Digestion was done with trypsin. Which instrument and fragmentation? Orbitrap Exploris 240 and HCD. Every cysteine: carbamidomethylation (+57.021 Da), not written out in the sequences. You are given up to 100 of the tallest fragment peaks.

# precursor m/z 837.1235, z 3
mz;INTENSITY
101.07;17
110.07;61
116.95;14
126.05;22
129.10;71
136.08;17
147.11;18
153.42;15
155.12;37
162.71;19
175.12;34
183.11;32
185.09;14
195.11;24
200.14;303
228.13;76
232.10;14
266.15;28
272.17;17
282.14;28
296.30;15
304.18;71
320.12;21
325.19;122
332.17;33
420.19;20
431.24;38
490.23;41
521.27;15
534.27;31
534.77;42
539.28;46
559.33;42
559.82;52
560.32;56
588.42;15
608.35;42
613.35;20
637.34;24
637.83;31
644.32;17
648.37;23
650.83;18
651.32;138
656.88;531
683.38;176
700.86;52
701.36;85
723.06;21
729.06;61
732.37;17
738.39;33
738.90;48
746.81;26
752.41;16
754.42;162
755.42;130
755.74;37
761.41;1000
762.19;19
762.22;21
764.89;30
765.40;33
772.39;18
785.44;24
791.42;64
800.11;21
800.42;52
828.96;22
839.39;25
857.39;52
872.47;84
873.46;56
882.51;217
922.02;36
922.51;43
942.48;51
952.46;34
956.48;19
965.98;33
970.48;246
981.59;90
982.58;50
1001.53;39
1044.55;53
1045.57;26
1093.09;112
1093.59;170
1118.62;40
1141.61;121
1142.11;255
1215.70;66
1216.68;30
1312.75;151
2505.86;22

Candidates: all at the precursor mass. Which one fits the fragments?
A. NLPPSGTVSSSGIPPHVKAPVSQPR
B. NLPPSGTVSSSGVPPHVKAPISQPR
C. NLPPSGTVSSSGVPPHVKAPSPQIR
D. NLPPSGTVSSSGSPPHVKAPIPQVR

A (NLPPSGTVSSSGIPPHVKAPVSQPR).

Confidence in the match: high, 99%
Assigned peaks: Imm-Q (101.07), Imm-H (110.07), y1 (175.12), a2 (200.14), b2 (228.13), y2 (272.17), int PPS (282.14), b3 (325.19), int PPH (332.17), int PPHV (431.24), int PPSGTV (539.28), int PPHVK (559.33), y10 2+ (559.82), y10 2+ M+1 (560.32), y11 2+ (608.35), y12-NH3 2+ (648.37), y12 2+ (656.88), y6 (683.38), y22 3+ (729.06), y7 (754.42), y23 3+ (761.41), b16 2+ (764.89), y15 2+ (785.44), y16 2+ (828.96), y17 2+ (872.47), y8 (882.51), y18 2+ (922.02), y9 (981.59), y21 2+ (1044.55), y22 2+ (1093.09), y22 2+ M+1 (1093.59), y10 (1118.62), y23 2+ (1141.61), y23 2+ M+1 (1142.11), y11 (1215.70), y12 (1312.75)